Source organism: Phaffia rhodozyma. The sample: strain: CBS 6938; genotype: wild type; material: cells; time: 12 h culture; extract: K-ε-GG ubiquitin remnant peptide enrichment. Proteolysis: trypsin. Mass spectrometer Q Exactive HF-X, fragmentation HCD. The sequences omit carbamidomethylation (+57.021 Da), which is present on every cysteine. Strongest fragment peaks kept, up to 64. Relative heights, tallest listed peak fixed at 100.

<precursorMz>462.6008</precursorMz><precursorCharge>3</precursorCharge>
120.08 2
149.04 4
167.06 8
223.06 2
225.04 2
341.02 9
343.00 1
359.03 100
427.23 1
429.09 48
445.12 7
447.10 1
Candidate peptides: {"FGPIDQVK[GG]IVR": 0.60, "none of these": 0.40}
Interpreted peaks:
120.08 2 <F immonium>
149.04 4 <?>
167.06 8 <?>
223.06 2 <?>
225.04 2 <?>
341.02 9 <?>
343.00 1 <?>
359.03 100 <?>
427.23 1 <?>
429.09 48 <?>
445.12 7 <?>
447.10 1 <?>